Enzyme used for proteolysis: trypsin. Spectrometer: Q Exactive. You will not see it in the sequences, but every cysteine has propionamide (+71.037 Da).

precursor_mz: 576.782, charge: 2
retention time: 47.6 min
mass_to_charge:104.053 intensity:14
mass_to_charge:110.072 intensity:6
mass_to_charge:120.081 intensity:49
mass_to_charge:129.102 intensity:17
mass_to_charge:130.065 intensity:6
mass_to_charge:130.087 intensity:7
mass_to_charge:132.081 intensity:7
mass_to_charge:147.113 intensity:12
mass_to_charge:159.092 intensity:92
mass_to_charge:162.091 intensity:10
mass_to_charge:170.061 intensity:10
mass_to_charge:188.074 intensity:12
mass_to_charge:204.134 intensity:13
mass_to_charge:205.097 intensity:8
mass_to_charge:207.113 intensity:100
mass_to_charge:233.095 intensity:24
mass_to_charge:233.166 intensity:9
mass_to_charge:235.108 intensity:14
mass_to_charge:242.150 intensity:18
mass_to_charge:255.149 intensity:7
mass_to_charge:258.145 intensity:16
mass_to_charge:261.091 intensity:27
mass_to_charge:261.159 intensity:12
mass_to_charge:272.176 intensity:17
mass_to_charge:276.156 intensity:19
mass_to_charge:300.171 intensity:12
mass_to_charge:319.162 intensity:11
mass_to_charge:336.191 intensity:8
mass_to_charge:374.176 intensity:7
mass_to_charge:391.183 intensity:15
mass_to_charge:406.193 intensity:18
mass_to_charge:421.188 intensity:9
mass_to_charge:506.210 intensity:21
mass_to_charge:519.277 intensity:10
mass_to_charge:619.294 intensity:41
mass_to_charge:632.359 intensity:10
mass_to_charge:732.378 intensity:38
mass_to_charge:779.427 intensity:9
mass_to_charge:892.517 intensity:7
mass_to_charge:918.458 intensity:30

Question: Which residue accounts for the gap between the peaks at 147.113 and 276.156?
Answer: Observed 129.043, residue mass 129.043, matched to glutamate (E).

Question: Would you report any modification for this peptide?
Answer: No reportable modification.

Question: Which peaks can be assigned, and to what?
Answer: F immonium (120.081) | y1-H2O (129.102) | y1-NH3 (130.087) | y1 (147.113) | W immonium (159.092) | a2 (207.113) | b2 (235.108) | y2-H2O (258.145) | int(WL-CO) (272.176) | y2 (276.156) | int(WL) (300.171) | y3 (391.183) | b3 (421.188) | y4 (506.210) | y5 (619.294) | y6 (732.378) | y7 (918.458)

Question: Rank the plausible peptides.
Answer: SFWLLDDEK, 0.99

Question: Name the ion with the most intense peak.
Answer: Peak at m/z 207.113, assigned a2: the first 2 residues (SF), charge 1+, minus CO.

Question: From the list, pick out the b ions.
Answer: b2 and b3.

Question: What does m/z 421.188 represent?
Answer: m/z 421.188 represents b3, namely the first 3 residues (SFW), charge 1+.

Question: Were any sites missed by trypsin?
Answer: No, none.